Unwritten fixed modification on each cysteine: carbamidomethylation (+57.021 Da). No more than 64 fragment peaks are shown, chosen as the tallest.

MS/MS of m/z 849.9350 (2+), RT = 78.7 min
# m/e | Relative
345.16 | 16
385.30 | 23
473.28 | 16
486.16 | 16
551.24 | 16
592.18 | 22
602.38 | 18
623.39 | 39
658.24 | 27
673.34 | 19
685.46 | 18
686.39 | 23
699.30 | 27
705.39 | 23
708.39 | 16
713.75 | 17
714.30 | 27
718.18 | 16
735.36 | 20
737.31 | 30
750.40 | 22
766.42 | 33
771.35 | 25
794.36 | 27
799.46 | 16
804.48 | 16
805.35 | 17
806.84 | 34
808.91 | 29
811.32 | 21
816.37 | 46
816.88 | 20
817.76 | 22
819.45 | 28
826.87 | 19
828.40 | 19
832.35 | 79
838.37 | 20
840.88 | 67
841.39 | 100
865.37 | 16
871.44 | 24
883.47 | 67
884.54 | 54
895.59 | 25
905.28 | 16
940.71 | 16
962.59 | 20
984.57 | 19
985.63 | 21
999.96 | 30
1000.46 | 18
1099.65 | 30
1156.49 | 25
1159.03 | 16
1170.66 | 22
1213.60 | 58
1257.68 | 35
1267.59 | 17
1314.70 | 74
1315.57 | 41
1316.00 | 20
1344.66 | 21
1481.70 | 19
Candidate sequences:
  TVAITGCTTGTGFTLAK [confident]
Chemical formula: C73H123N19O25S | Error: -6.1 ppm | Intensity explained: 32% | Taxon: Prymnesium parvum | Order taken from the database: V2-A3, C7-T8, T11-F13, T14-L15, A16-K17
Peaks accounted for: 841.39 is p-H2O 2+, 1314.70 is y13, 1213.60 is y12, 1315.57 is y13 isotope, 737.31 is y7, 794.36 is y8, 714.30 is y14 2+, 895.59 is y9, 1156.49 is y11, 385.30 is b4, 962.59 is b10, 1481.70 is b15, 685.46 is b7-H2O, 1267.59 is b13, 486.16 is b5, 799.46 is y16 2+, 905.28 is b9, 804.48 is b8

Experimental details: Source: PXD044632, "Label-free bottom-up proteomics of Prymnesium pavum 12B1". Taxonomy: Prymnesium parvum. For digestion, trypsin was used. Data were collected with CID fragmentation on Orbitrap Fusion. Fragment m/z values are accurate only to about 0.5.